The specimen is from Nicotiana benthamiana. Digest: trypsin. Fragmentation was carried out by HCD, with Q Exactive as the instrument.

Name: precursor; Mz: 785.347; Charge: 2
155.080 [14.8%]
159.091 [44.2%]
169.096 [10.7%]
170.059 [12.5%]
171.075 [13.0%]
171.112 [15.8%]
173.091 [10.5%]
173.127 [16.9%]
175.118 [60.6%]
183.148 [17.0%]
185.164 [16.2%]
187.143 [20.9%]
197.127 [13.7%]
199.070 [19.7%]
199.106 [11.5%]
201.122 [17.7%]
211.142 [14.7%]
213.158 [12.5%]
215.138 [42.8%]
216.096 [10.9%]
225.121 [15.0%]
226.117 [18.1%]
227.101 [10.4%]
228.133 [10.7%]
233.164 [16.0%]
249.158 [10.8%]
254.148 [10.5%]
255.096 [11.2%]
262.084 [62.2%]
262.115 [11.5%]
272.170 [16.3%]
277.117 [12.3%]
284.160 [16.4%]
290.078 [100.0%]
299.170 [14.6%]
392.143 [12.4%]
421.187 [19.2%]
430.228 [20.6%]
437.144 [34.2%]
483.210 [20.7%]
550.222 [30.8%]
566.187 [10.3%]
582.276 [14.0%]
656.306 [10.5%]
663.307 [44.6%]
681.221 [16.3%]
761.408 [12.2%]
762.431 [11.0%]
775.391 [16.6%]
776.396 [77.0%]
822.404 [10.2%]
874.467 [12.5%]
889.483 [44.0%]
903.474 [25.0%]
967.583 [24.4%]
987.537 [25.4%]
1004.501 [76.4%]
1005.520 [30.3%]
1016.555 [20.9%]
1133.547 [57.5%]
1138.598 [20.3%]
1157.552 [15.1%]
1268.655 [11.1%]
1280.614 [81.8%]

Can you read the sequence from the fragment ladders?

In neutral form, the 2+ precursor at m/z 785.347 has a mass of 1568.679 Da.

y series, reading in from the C-terminus, initial value water plus a proton (19.018):
y1 175.118: +156.100 = R
y3 421.187: +246.069 = tentatively D + M, order unknown
y4 550.222: +129.035 = E
y5 663.307: +113.085 = L/I
y6 776.396: +113.089 = L/I
y7 889.483: +113.087 = L/I
y8 1004.501: +115.018 = D
y9 1133.547: +129.046 = E
y10 1280.614: +147.067 = F
From the last y ion to the whole peptide (MH+): 289.07 = tentatively C(+57.02) + E, order unknown

The b series is read from the N-terminus and starts from a proton (1.007):
b2 290.078: +289.071 = tentatively C(+57.02) + E, order unknown
b3 437.144: +147.066 = F
b4 566.187: +129.043 = E
b5 681.221: +115.034 = D

Reading, N- to C-terminus: <289.071>FEDLLLE<246.069>R (unresolved stretches are given as masses). Leu and Ile weigh the same, so both are written L.

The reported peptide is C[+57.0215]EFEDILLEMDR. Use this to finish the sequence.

The gap of 289.071 is C[+57.0215]E, calculated 289.073.
The gap of 246.069 is MD, calculated 246.067.
The whole peptide comes to 1568.685 Da, against 1568.679 measured.

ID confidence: secure, 99%
Ions assigned: y1 = 175.12, a2 = 262.08, EF internal = 277.12, b2 = 290.08, FED internal = 392.14, y3 = 421.19, b3 = 437.14, y4 = 550.22, b4 = 566.19, y5 = 663.31, b5 = 681.22, y6 = 776.40, y7 = 889.48, y8 = 1004.50, y9 = 1133.55, y10 = 1280.61